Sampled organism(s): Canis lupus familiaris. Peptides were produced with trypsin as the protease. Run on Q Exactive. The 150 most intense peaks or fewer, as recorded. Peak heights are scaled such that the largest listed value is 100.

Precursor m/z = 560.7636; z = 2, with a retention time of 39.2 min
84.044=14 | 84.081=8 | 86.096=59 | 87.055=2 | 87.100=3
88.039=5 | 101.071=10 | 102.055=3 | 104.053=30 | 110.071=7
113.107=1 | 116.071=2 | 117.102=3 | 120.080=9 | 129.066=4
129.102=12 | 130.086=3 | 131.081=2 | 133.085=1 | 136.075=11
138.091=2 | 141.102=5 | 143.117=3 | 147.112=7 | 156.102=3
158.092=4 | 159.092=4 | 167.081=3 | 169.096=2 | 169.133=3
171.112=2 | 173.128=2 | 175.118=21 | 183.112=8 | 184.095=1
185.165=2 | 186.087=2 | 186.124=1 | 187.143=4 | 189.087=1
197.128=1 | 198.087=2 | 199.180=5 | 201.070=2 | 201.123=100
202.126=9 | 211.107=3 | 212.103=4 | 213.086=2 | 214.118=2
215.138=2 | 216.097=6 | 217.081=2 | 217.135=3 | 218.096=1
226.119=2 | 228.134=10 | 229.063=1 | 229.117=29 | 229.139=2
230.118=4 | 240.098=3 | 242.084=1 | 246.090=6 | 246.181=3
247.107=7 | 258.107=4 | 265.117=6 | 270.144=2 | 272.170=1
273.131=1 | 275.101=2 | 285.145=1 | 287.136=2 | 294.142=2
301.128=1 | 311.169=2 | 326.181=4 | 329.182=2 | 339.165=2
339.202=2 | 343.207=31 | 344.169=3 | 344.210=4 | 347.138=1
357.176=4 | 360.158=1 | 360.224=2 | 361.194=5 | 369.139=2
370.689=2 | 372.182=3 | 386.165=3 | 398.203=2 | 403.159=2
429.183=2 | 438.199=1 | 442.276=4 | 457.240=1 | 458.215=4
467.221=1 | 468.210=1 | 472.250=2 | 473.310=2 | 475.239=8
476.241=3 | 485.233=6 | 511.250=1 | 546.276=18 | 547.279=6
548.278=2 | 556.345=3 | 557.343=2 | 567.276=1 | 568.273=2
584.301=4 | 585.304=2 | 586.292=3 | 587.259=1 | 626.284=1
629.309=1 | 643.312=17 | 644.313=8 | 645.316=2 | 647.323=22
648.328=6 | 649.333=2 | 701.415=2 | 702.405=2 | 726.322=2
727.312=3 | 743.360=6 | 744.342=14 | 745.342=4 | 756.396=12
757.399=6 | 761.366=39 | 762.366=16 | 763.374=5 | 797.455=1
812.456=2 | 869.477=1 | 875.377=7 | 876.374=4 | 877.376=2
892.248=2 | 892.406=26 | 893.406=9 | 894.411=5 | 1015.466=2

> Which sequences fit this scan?
DLMNTANWR, probability 99%

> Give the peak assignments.
imm(L/I) = 86.10; imm(N) = 87.06; imm(L/I)+i = 87.10; a1 = 88.04; imm(M) = 104.05; y1-NH3 = 158.09; imm(W) = 159.09; y1 = 175.12; internal AN = 186.09; internal NT-H2O = 198.09; a2 = 201.12; a2+i = 202.13; b2-H2O = 211.11; internal NT = 216.10; internal MN-CO = 218.10; b2 = 229.12; b2+i = 230.12; internal MN = 246.09; internal NW-CO = 273.13; internal NTA = 287.14; internal NW = 301.13; y2-NH3 = 344.17; internal MNT = 347.14; b3 = 360.16; y2 = 361.19; y6-H2O(2+) = 372.18; y3-NH3 = 458.22; y3 = 475.24; y3+i = 476.24; y4 = 546.28; y4+i = 547.28; y4+2i = 548.28; y5-H2O = 629.31; y5 = 647.32; y5+i = 648.33; y5+2i = 649.33; y6-H2O = 743.36; y6-NH3 = 744.34; y6-NH3+i = 745.34; y6 = 761.37; y6+i = 762.37; y6+2i = 763.37; y7-NH3 = 875.38; y7-NH3+i = 876.37; y7-NH3+2i = 877.38; y7 = 892.41; y7+i = 893.41; y7+2i = 894.41
Looks chimeric with: VQEQVQTLLGQDPAR (3+), giving b2 = 228.13; y3 = 343.21; b3 = 357.18; b4 = 485.23; b5 = 584.30; y5 = 586.29; y6 = 643.31; y7 = 756.40; y8 = 869.48